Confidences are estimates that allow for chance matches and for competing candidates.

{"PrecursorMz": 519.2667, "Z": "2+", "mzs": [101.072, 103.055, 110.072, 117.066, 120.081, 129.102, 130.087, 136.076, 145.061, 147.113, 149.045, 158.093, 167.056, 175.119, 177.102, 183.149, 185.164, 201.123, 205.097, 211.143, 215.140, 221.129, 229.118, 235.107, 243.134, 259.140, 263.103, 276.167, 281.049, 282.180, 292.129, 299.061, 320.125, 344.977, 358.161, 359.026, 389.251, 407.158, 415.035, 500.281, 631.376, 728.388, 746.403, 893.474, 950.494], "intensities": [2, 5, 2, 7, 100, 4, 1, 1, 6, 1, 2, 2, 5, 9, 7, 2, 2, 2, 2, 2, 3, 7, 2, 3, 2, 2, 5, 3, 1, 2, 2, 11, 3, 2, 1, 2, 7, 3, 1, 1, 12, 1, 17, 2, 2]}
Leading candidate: SGFDLELTR [firm, 99%]
Mods: none
Calculated mass: 1036.5189 Da
Explained intensity: 79%
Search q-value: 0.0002
From protein: Imidazole glycerol phosphate synthase subunit HisF (hisF, Q0K693)
Location: 185-193
Species: Cupriavidus necator
Measured neutral mass: 1036.519 Da
Order taken from the database: L5-E6
Explained peaks: a2 = 117.066, imm(F) = 120.081, b2 = 145.061, y1-NH3 = 158.093, y1 = 175.119, int GF-CO = 177.102, int DL-CO = 201.123, int GF = 205.097, int LT = 215.140, int DL = 229.118, int FD-CO = 235.107, int LE = 243.134, y2-NH3 = 259.140, int FD = 263.103, y2 = 276.167, b3 = 292.129, int GFD = 320.125, int DLE = 358.161, y3 = 389.251, b4 = 407.158, y4-H2O = 500.281, y5 = 631.376, y6-H2O = 728.388, y6 = 746.403, y7 = 893.474, y8 = 950.494

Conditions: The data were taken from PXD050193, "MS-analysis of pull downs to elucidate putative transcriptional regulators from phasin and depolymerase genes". The biological material was derived from Cupriavidus necator H16. Experimental condition: strain: Re2058/pCB113 (derived from H16); material: promoter pull-down eluate from crude protein extract; medium: mineral salts medium with canola oil and urea; treatment: promoter DNA pull-down. The digest was prepared with trypsin. Acquisition instrument: Q Exactive HF. Where isotope peaks gave a fragment's charge, it was converted to its singly charged m/z.